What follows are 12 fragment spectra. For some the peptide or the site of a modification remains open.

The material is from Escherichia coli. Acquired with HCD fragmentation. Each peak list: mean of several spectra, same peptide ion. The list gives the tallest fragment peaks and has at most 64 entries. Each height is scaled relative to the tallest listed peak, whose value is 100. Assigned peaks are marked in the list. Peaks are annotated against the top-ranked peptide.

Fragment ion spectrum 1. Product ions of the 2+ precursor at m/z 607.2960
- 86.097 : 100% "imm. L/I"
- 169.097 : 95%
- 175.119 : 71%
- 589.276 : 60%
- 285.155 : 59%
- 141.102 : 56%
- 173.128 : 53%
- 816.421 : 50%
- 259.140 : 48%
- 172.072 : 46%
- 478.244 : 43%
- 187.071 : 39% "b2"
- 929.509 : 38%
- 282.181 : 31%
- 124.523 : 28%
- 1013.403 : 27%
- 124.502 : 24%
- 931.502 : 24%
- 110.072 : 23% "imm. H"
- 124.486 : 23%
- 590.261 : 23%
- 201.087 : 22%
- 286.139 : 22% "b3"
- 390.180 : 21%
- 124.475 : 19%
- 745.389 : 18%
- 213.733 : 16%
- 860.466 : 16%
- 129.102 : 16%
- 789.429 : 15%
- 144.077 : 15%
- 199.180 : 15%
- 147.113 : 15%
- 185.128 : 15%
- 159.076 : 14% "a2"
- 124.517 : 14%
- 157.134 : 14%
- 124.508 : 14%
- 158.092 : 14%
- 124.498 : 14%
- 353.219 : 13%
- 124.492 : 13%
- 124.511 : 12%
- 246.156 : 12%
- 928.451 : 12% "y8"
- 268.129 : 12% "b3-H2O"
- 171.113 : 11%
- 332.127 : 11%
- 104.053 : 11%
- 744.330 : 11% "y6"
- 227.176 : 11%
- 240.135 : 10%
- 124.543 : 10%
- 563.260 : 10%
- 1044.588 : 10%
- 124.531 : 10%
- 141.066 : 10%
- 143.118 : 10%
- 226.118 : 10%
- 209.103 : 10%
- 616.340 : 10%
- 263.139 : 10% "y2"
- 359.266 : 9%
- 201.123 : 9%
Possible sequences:
* GEVALENTHPF	90%
Calculated mass: 1212.5775 Da

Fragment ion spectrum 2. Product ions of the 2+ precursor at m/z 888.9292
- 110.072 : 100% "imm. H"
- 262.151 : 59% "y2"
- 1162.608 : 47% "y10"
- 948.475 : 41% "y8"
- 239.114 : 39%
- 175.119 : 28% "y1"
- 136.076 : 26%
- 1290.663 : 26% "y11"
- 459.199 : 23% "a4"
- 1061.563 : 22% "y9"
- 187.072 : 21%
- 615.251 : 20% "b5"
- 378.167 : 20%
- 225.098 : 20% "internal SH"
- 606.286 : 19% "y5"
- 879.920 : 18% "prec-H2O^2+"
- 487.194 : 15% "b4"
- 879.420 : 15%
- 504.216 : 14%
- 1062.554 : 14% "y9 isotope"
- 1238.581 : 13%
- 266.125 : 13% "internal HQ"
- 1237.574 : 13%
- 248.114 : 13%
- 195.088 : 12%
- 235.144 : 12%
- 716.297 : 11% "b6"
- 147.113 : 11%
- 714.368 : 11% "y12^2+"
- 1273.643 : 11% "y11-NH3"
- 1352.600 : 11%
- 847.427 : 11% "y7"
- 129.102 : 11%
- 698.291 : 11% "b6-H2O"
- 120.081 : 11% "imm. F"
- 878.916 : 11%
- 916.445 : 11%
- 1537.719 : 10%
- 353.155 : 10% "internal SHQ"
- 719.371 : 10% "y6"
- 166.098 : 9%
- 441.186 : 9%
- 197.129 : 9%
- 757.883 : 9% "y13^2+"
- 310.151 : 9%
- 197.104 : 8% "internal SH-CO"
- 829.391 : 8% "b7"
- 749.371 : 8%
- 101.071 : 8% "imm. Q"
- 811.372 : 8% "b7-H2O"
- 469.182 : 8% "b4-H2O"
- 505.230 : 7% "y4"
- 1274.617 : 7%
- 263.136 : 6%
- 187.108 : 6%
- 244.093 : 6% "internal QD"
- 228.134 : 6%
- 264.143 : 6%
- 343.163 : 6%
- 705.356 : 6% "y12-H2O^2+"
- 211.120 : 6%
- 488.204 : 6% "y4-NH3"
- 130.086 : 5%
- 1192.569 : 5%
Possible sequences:
* FDSHQTITQLTQDSR	99%
Calculated mass: 1775.8438 Da

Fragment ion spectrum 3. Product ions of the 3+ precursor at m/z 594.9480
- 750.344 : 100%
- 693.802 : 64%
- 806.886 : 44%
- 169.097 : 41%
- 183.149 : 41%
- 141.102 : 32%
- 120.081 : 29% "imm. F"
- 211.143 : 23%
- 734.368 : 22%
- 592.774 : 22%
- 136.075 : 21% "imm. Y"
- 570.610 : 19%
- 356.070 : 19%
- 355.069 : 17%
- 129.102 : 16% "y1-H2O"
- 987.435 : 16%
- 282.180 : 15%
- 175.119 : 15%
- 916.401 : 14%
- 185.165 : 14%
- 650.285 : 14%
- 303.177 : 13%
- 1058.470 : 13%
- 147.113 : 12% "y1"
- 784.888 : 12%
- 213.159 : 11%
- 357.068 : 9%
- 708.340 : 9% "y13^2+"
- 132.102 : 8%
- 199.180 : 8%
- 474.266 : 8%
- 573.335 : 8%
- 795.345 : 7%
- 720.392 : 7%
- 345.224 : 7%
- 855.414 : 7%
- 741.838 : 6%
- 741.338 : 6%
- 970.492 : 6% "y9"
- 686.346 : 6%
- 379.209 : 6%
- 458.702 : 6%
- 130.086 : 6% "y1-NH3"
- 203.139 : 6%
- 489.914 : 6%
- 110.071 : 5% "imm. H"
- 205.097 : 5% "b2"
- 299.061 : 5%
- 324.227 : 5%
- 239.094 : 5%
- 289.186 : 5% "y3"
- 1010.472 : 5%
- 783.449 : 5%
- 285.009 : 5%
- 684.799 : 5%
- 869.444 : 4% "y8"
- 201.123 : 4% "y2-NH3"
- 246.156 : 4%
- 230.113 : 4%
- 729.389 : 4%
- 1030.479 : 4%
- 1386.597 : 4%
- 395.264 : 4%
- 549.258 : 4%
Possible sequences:
* FGYETSQTDSQHIAAK	90%
Calculated mass: 1781.8220 Da

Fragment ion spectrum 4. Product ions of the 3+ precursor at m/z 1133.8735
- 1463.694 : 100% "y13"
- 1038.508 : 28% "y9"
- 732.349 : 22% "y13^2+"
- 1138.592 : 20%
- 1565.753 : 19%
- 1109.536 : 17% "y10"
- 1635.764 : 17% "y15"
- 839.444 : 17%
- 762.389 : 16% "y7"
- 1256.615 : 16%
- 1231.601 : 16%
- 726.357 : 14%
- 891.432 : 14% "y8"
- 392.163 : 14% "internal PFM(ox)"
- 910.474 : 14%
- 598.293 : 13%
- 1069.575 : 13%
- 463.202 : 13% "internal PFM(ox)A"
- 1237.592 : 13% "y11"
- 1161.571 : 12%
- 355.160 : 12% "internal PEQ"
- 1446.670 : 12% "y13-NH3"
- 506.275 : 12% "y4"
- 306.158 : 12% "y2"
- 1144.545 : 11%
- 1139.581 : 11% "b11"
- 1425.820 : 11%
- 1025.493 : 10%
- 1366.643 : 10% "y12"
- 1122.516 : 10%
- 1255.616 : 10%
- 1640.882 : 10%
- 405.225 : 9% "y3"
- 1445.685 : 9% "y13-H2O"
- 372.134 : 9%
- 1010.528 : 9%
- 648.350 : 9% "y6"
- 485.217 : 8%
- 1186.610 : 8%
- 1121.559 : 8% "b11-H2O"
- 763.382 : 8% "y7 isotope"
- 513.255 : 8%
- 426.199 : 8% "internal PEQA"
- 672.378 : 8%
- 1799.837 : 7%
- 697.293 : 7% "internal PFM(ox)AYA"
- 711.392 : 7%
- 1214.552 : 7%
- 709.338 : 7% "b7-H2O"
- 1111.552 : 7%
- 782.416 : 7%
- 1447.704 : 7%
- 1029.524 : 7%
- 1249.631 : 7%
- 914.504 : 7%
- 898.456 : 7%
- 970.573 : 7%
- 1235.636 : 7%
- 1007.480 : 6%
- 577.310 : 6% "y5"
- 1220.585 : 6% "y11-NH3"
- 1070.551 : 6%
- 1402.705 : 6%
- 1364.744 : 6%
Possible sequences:
* GAPN(deam)C(cam)LLLADLPFM(ox)AYATPEQAFENAATVMR	90%
Calculated mass: 3398.5985 Da

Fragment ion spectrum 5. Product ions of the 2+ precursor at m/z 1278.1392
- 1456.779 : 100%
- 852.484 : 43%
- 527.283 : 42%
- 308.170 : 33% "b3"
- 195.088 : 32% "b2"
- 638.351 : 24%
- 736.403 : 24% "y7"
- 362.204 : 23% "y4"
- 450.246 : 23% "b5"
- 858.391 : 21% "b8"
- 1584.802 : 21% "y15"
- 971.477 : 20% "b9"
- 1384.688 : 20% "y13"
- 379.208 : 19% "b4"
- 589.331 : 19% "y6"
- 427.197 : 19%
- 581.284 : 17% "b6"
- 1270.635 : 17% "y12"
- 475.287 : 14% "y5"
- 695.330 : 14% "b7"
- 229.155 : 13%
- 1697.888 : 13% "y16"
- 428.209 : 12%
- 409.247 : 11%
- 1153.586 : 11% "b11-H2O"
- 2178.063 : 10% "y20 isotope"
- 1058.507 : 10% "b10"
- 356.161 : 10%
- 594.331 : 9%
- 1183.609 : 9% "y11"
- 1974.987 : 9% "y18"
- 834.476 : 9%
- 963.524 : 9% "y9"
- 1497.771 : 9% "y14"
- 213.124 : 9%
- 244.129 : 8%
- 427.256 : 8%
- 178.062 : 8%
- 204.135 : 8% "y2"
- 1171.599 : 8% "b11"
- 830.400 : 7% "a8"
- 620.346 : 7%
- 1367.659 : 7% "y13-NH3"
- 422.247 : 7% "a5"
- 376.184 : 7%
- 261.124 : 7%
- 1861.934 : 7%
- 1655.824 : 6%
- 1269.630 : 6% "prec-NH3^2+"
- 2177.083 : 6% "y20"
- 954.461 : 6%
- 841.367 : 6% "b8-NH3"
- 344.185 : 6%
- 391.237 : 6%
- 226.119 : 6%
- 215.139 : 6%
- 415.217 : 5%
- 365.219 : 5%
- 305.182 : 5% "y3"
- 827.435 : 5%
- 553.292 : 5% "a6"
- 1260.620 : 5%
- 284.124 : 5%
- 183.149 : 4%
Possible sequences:
* GHLAAMNYLSINSGYNIFNLGTGK	99%
Calculated mass: 2554.2638 Da

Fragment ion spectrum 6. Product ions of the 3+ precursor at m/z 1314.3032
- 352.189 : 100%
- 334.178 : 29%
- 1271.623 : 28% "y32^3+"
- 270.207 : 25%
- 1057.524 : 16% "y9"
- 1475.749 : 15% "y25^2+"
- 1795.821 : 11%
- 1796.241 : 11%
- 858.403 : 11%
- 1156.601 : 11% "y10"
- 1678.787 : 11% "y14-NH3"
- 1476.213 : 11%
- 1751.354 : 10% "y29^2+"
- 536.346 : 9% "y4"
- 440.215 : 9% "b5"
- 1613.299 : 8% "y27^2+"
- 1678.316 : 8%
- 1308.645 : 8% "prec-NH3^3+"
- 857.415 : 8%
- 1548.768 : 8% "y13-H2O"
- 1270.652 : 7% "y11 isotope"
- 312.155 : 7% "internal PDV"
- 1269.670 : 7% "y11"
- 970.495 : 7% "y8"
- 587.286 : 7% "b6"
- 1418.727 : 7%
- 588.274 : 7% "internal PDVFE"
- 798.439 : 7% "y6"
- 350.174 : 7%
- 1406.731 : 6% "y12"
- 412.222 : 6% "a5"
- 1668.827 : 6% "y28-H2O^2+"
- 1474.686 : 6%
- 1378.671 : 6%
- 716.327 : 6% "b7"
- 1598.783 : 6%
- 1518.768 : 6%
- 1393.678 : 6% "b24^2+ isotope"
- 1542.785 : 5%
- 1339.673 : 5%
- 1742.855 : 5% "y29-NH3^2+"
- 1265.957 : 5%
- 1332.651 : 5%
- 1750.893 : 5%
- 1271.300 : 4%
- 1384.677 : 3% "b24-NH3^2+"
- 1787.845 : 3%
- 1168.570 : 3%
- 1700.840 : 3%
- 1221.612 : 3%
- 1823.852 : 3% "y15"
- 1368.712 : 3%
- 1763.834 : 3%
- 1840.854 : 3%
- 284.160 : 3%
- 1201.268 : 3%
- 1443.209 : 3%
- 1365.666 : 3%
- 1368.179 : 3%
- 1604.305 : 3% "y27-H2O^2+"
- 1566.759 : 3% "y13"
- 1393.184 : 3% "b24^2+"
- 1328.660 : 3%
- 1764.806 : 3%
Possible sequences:
* GAPDVFEQFN(deam)TAVQKLEEIQEC(cam)HLVSGDFDYLLK	80%
* GAPDVFEQFNTAVQ(deam)KLEEIQEC(cam)HLVSGDFDYLLK	5%

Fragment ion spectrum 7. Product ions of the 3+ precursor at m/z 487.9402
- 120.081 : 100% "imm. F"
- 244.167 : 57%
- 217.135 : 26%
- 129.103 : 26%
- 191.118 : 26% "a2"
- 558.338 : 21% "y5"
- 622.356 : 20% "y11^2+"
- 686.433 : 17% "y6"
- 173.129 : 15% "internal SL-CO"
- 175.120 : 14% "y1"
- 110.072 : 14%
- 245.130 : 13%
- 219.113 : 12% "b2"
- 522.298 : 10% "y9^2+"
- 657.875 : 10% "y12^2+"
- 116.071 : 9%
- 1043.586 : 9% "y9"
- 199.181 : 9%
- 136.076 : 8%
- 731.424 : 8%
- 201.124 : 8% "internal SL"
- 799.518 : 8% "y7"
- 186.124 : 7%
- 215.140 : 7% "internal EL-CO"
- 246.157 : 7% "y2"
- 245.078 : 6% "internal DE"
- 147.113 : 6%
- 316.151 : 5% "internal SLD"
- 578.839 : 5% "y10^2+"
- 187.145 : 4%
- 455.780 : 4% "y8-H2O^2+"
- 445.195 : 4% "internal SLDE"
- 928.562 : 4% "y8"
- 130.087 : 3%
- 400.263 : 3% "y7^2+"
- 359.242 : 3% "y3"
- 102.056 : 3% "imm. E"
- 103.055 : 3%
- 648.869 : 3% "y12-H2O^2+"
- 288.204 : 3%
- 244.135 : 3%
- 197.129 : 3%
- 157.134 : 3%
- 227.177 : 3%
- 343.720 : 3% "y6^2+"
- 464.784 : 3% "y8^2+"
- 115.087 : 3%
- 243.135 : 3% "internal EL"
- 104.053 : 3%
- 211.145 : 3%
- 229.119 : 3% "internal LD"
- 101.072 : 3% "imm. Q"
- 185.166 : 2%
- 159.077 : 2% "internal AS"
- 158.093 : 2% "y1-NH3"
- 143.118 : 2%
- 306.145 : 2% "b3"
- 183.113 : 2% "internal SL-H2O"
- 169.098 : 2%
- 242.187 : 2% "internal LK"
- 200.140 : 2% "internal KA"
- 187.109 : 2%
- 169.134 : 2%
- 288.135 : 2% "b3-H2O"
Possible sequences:
* FASLDELKAQIAR	99%
Calculated mass: 1460.7987 Da

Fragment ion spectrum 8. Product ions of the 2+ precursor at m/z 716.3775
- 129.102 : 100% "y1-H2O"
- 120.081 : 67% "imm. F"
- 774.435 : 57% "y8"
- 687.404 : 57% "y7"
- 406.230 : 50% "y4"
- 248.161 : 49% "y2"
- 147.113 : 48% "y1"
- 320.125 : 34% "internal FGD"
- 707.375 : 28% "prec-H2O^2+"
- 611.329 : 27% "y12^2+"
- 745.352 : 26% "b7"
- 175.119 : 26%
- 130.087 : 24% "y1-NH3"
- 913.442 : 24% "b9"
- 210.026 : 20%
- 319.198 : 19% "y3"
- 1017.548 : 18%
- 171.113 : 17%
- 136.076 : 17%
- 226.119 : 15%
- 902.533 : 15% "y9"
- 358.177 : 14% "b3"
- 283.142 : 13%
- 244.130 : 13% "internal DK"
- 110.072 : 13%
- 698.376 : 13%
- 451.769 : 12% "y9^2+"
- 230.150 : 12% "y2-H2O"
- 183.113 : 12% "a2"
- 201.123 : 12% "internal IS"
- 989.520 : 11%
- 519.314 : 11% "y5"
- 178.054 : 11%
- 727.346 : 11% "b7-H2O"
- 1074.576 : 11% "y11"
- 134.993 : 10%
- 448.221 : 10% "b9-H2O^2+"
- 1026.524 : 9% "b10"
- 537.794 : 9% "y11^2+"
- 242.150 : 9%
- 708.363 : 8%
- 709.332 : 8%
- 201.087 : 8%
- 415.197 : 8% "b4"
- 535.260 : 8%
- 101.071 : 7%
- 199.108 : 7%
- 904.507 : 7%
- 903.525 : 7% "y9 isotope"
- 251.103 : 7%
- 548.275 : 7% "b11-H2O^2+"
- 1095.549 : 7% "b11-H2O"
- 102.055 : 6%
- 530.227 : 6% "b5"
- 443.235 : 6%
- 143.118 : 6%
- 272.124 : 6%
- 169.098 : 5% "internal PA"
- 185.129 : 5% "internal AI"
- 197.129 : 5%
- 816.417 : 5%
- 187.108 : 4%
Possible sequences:
* E(pyro)VFGDKSPAISATK	99%
Calculated mass: 1430.7405 Da

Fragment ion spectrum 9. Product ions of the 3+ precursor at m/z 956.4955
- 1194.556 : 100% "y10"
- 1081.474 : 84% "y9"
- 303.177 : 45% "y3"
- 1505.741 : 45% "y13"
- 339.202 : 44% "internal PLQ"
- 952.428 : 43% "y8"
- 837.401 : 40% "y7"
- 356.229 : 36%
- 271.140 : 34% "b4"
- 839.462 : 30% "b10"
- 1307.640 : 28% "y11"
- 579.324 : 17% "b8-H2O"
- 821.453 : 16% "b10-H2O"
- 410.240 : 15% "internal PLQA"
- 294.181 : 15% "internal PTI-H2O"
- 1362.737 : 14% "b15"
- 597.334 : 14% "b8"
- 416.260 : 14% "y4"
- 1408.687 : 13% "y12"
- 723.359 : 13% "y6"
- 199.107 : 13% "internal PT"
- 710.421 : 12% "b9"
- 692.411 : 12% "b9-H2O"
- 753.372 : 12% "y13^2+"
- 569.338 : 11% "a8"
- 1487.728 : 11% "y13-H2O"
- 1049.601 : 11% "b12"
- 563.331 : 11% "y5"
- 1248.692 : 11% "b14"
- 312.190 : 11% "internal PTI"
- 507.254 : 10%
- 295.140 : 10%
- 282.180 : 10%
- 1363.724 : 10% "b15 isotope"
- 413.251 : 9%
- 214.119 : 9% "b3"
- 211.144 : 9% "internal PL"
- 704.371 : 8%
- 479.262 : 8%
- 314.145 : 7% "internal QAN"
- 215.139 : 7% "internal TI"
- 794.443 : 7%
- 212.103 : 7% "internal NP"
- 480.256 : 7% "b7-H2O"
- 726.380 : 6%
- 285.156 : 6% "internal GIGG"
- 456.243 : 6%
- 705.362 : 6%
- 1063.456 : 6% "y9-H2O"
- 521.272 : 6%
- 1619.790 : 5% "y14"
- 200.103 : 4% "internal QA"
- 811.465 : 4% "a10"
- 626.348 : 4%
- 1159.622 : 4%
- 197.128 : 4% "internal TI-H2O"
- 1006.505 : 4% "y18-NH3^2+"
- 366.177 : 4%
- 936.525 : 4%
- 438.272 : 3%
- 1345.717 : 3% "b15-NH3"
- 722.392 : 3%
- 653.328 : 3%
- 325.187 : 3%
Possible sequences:
* GGVGIGGVLEPLQANPTIIEDNC(cam)FIGAR	99%
Calculated mass: 2866.4647 Da

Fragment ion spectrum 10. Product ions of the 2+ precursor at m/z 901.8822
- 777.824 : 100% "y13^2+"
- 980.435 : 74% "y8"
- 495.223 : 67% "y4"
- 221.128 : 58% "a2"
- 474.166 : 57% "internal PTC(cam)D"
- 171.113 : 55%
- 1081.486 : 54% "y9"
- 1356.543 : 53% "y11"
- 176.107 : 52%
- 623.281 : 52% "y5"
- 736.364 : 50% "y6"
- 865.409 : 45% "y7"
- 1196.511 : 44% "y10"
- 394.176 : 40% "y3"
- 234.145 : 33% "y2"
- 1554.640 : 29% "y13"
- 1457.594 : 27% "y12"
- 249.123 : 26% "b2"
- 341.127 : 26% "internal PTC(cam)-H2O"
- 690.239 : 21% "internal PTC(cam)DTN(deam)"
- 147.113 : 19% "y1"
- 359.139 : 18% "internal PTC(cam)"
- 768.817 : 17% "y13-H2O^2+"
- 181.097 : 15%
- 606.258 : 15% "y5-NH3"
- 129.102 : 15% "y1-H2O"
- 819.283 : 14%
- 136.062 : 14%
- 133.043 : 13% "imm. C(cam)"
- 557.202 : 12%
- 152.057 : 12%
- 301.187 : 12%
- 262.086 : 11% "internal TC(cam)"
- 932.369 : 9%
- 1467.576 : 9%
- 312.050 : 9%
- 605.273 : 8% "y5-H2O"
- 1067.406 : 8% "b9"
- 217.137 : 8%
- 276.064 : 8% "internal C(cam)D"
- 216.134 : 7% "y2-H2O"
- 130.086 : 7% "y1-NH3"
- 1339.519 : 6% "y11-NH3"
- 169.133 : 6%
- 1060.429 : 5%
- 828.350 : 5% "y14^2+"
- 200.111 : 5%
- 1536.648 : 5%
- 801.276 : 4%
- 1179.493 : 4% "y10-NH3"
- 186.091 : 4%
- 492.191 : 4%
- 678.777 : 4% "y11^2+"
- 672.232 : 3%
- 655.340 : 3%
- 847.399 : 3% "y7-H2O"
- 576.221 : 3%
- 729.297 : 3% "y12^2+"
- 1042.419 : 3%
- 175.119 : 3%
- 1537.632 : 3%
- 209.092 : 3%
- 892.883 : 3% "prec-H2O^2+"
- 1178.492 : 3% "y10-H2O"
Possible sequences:
* FTPTC(cam)DTN(deam)EIQTC(cam)SK	99%
Calculated mass: 1801.7499 Da

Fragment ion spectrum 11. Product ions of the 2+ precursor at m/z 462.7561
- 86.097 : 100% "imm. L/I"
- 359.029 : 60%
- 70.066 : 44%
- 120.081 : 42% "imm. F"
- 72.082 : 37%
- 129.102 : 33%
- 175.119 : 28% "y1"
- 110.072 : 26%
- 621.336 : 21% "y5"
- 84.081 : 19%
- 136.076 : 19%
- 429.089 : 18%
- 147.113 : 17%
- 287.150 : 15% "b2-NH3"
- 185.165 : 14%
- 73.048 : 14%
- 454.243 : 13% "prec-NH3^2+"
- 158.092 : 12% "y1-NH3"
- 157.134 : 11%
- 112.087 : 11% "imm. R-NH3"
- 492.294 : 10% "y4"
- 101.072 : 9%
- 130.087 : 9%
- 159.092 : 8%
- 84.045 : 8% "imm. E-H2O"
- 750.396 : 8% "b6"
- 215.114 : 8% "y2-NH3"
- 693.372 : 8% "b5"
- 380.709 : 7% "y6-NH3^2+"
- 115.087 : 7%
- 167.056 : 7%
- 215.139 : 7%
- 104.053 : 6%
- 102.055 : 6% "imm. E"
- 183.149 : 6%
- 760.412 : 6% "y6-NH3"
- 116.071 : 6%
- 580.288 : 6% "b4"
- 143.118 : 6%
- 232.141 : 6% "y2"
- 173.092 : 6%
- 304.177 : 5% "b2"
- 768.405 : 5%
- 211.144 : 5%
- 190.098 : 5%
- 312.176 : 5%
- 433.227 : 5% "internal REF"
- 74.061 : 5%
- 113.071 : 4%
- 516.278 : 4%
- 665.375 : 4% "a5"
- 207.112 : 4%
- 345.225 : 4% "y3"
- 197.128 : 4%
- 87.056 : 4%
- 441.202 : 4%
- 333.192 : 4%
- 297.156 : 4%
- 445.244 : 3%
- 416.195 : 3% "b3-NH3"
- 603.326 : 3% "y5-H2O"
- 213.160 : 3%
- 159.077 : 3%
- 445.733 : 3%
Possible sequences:
* FREFLGR	99%
Calculated mass: 923.4977 Da

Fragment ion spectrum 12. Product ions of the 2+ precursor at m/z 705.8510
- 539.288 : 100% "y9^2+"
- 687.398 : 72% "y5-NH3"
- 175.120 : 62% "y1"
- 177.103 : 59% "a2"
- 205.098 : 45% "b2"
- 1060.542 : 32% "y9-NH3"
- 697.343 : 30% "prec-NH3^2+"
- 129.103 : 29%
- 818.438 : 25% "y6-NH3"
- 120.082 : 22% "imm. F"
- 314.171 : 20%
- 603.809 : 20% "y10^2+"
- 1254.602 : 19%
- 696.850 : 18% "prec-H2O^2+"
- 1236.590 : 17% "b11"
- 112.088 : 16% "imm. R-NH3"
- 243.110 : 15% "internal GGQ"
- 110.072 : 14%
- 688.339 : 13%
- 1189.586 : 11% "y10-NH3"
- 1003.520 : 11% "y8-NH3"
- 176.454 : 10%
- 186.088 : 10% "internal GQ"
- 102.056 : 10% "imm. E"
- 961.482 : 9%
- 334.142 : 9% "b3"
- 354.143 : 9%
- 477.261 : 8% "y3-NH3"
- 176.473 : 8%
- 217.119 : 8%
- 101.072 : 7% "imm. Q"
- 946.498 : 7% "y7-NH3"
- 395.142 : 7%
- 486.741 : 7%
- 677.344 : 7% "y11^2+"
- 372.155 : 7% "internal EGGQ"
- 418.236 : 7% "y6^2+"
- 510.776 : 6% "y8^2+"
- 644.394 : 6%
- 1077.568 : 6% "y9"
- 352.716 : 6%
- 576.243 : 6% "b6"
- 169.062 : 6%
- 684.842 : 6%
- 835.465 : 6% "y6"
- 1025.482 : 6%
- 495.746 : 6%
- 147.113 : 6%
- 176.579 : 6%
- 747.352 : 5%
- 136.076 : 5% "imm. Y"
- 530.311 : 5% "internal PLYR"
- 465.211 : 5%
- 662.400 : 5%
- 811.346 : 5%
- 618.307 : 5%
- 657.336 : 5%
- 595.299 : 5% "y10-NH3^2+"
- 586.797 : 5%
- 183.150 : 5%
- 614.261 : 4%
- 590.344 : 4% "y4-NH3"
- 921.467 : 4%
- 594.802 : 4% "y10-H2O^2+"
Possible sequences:
* GFEGGQMPLYRR	99%
Calculated mass: 1409.6874 Da